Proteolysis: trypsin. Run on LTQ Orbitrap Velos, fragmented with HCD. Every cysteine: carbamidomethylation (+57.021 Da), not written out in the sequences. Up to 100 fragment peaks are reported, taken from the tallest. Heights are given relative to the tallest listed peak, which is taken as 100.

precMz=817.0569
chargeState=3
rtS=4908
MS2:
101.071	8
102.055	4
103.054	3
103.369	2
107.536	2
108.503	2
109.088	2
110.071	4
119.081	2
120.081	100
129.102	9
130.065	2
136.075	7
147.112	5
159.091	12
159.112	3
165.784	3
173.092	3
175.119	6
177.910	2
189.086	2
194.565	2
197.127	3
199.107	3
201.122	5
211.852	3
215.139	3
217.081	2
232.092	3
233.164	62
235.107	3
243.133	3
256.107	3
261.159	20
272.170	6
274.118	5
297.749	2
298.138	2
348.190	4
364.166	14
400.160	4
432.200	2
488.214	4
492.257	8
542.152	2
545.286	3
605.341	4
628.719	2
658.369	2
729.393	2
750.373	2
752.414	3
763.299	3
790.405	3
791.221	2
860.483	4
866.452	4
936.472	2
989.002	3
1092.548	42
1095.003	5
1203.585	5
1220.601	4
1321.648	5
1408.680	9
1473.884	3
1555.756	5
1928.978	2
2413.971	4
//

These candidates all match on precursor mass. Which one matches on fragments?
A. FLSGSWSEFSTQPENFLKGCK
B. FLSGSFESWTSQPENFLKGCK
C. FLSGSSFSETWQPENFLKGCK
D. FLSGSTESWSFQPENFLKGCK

The peptide is FLSGSWSEFSTQPENFLKGCK (A).

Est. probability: 99%
Fragment annotation: imm. Q 101.07 | imm. E 102.06 | imm. F 120.08 | y1-H2O+ 129.10 | y1+ 147.11 | imm. W 159.09 | ST internal 189.09 | LS internal 201.12 | SE internal 217.08 | SGS internal 232.09 | a2+ 233.16 | FS internal 235.11 | SW-H2O internal 256.11 | b2+ 261.16 | SW internal 274.12 | b3+ 348.19 | y3+ 364.17 | PENF internal 488.21 | y4+ 492.26 | y5+ 605.34 | PENFLK internal 729.39 | y6+ 752.41 | y7+ 866.45 | y9+ 1092.55 | y19++ 1095.00 | y10-NH3+ 1203.59 | y10+ 1220.60 | y11+ 1321.65 | y12+ 1408.68 | y13+ 1555.76